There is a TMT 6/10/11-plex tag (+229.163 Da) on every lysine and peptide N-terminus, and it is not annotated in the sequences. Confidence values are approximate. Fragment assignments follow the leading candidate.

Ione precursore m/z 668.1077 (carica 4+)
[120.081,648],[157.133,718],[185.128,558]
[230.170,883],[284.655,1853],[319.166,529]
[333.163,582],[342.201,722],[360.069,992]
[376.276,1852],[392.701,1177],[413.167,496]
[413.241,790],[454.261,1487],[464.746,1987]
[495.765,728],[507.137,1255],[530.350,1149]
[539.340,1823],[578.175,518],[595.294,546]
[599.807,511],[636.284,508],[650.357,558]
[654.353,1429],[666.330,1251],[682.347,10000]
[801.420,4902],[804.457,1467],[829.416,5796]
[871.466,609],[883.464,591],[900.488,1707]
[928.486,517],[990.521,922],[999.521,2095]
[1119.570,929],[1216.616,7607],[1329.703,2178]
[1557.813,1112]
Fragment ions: 376.276 (y1); 539.340 (y2); 804.457 (y4); 990.521 (y6); 495.765 (y6++); 1119.570 (y7); 1216.616 (y8); 1329.703 (y9); 1557.813 (y11); 871.466 (y13++); 454.261 (b2); 284.655 (b3++); 682.347 (b4); 829.416 (b5); 928.486 (b6); 464.746 (b6++); 999.521 (b7); 599.807 (y8-H2O++); 333.163 (b4-NH3++); 654.353 (a4); 801.420 (a5); 900.488 (a6); 157.133 (int(AI-CO)); 185.128 (int(AI)); 342.201 (int(ILD)); 413.167 (int(PEGE)); 413.241 (int(AILD)); 120.081 (imm. F); 230.170 (intact tag)
Match: SHNNFVAILDLPEGEHQYK (very high, 99%)
Modified residues: only the fixed ones; Formula: C115[13C]8H187N29[15N]2O35; Monoisotopic mass: 2668.4015 Da; Matched intensity: 86%; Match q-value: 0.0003; From protein: 5'-AMP-activated protein kinase subunit beta-1 (PRKAB1, A0A8C0SYE8); Organism: Canis lupus; Observed mass: 2668.402 Da; Order not fixed by the main ion series: S1-H2, L9-D10, G14-E15, H16-Q17

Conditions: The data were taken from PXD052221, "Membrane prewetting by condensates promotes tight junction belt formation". Biological source: Canis lupus familiaris. Sample conditions: strain: MDCK-II. Peptides were produced with trypsin as the protease. Note that the instrument was Orbitrap Fusion Lumos.